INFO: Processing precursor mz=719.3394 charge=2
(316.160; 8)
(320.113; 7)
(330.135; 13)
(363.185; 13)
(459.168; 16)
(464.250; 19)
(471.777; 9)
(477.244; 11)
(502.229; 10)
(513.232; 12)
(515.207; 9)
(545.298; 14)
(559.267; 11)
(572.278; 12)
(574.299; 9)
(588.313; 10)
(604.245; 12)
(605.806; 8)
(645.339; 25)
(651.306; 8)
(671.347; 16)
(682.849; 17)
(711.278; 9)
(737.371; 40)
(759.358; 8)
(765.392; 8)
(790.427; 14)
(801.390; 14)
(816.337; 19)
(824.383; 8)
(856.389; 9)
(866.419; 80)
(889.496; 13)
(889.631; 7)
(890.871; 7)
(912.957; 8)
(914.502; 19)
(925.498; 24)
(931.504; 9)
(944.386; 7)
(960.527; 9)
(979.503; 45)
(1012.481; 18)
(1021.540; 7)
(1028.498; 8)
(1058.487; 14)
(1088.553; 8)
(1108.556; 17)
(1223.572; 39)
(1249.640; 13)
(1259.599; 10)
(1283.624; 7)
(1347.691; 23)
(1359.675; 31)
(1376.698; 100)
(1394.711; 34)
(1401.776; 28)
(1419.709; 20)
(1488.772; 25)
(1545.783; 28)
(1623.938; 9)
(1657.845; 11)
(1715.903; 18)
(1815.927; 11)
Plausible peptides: {"DVDEIEAW[Trp->Kynurenin]ISEK": "85%", "none of these": "15%"}
Modifications: oxidation to kynurenine on W8
Chemical formula: C62H96N14O25
Intensity explained: 23%
Backbone bonds with an ion: 6 of 11
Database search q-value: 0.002
Taxon: Homo sapiens
Observed mass: 1436.664 Da
Order not fixed by the main ion series: D1-V2, A7-I9, S10-K12
Interpreted peaks:
| m/z | ion |
|---|---|
| 363.185 | y3 |
| 737.371 | y6 |
| 866.419 | y7 |
| 979.503 | y8 |
| 1108.556 | y9 |
| 1223.572 | y10 |
| 459.168 | b4 |
| 944.386 | b8-H2O |

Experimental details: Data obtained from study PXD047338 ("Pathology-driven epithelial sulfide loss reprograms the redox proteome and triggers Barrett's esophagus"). Origin (species): Homo sapiens. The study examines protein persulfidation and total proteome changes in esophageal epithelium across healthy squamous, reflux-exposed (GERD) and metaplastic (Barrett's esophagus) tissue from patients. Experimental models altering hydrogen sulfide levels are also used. Conditions of this sample: material: esophageal biopsy. Digestion: trypsin. Measurements were performed with timsTOF Pro 2 as the instrument.